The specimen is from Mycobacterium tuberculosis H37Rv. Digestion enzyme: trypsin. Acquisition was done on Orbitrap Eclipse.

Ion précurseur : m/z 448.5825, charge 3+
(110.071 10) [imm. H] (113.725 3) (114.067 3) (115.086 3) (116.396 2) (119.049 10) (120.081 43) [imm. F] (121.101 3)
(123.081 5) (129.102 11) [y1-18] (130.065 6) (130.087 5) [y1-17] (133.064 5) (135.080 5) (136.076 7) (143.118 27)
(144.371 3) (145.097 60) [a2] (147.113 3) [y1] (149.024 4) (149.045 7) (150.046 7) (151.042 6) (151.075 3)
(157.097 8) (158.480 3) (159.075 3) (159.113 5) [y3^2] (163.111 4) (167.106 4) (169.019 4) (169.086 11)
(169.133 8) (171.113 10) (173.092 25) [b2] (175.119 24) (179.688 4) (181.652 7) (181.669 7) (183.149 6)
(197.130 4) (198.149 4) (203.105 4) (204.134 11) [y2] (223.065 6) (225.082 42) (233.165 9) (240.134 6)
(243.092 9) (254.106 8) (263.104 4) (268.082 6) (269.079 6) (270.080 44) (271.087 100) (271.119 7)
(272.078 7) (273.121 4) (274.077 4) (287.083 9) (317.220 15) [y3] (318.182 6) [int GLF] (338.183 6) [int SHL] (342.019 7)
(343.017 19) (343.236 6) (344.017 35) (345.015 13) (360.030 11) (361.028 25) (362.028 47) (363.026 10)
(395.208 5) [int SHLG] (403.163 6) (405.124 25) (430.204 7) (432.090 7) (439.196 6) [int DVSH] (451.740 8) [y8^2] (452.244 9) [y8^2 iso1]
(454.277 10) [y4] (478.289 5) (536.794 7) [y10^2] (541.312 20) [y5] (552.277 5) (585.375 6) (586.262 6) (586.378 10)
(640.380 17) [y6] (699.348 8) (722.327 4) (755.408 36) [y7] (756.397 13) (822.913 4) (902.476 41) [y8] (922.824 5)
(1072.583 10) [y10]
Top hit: TAVGLFDVSHLGK - secure, 99%
PTMs: none
Calculated monoisotopic mass: 1342.7245 Da
Explained intensity: 32%
Bonds covered: 10 of 12
Protein match: Aminomethyltransferase (gcvT, P9WN51)
Location: 47-59
Protein's organism: Mycobacterium tuberculosis